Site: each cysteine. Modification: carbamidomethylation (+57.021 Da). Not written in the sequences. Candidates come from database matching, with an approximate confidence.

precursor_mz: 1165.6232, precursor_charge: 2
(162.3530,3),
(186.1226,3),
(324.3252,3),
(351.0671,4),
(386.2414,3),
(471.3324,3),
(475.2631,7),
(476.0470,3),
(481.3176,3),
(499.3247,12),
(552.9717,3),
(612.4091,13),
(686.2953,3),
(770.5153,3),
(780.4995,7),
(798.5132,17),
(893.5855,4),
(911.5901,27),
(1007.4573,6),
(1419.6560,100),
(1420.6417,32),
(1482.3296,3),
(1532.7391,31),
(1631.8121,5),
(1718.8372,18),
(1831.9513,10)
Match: GKVTIISVIPSIDTGVCDAQTR
Est. probability: 90%
Mods: only the fixed ones | Formula: C99H172N28O34S | Error: +0.3 ppm | Backbone bonds with an ion: 9 of 21 | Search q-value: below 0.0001 | Species: Bacillus subtilis | Neutral mass: 2329.232 Da | Order not fixed by the main ion series: G1-K2, V3-T4, P10-D13, T14-D18, A19-R22
Annotated peaks: 475.26 y4; 1007.46 y9; 1419.66 y13; 1532.74 y14 +I; 1631.81 y15 +V; 1718.84 y16 +S; 186.12 b2 +GK; 386.24 b4 +VT; 499.32 b5 +I; 612.41 b6 +I; 798.51 b8 +SV; 911.59 b9 +I; 481.32 b5-H2O; 780.50 b8-H2O; 893.59 b9-H2O; 471.33 a5; 770.52 a8

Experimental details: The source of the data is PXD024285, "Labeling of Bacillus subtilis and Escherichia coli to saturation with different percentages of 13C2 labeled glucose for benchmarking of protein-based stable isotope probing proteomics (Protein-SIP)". The study covers Escherichia coli and Bacillus subtilis subsp. subtilis 6051-HGW. Sample conditions: strain: ATCC 6051; material: cells; medium: Bacillus minimal medium with glucose; treatment: glucose-2-13C labeling; dose: 0% 13C2 glucose (natural abundance). Proteolysis: trypsin. Mass spectrometer: Q Exactive Plus. Fragmentation method: HCD.